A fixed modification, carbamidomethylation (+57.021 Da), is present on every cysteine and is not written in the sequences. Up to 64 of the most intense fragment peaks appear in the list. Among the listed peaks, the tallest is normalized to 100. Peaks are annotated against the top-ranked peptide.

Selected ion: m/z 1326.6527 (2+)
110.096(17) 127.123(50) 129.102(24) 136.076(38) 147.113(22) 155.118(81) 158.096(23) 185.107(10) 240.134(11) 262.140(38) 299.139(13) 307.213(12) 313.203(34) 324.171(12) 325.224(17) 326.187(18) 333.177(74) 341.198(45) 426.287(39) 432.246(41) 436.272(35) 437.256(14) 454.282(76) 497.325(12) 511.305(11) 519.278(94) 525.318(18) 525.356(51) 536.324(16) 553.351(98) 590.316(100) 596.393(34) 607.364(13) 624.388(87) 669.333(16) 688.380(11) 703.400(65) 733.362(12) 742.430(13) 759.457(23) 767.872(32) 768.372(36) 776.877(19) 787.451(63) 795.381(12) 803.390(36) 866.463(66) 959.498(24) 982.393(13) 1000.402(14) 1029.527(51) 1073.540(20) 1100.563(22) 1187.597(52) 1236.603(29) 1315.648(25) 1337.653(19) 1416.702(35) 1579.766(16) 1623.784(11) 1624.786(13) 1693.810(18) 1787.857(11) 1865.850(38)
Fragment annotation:
ion	m/z
y6	590.316
b4	553.351
y5	519.278
b5	624.388
b1	155.118
b3	454.282
y3	333.177
y8	866.463
y7	703.400
b6	787.451
y11	1187.597
y9	1029.527
a4	525.356
a1	127.123
b2	341.198
y4	432.246
a3	426.287
y2	262.140
imm. Y	136.076
y17	1865.850
b13-H2O^2 iso1	768.372
b14-H2O^2	803.390
b3-H2O	436.272
y13	1416.702
a2	313.203
a5	596.393
b13-H2O^2	767.872
b10	1236.603
y12	1315.648
y1-H2O	129.102
b8	959.498
a6	759.457
y1	147.113
y10	1100.563
b9	1073.540
b13^2	776.877
b11	1337.653
y15	1693.810
b11^2	669.333
y14	1579.766
b4-NH3	536.324
b3-NH3	437.256
b5-NH3	607.364
b14 iso1	1624.786
b2-NH3	324.171
b12^2	733.362
b14	1623.784
Proposed peptide: (+26.02)-KWIVAYGDNYTQSAYYLASVADK
Probability correct: 0.90
Lower-ranked matches: -
Mods: an acetaldehyde adduct on the N-terminus | Error: +0.0 ppm | Share of listed intensity explained: 89% | Cleavages seen: 21 of 22 | Protein: Signal peptide peptidase SppA (sppA, A0A2G8IBV3) | Protein's organism: Prevotella intermedia | Measured neutral mass: 2651.291 Da | Order not shown by the fragments: G7-D8

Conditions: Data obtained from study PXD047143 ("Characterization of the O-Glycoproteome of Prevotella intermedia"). Biological source: Prevotella intermedia ATCC 25611 = DSM 20706. Sample details: strain: ATCC 25611. Proteins were subjected to digestion with trypsin. The mass spectrometer used for acquisition was Orbitrap Fusion Lumos.